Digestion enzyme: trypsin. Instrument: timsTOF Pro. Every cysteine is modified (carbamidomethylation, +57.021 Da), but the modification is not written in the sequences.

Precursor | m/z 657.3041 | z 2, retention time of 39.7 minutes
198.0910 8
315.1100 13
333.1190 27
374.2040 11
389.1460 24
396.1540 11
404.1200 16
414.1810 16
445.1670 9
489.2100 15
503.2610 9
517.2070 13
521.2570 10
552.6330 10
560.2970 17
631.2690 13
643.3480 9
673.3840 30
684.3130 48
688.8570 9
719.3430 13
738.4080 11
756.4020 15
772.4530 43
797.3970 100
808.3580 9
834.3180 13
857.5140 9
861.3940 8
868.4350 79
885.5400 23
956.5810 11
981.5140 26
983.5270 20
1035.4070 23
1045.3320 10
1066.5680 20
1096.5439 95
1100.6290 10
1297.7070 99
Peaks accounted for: 521.2570 = y5; 684.3130 = y6; 797.3970 = y7; 868.4350 = y8; 981.5140 = y9; 1096.5439 = y10; 517.2070 = b5; 489.2100 = a5; 389.1460 = internal CDL
Sequences that fit: {"GCDLALYDASTK": "99%"}
PTMs: only the fixed ones
Chemical formula: C55H88N14O21S
Monoisotopic mass: 1312.5969 Da
Share of listed intensity explained: 43%
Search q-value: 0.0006
Precursor neutral mass: 1312.594 Da
Order not fixed by the main ion series: G1-C2, D8-K12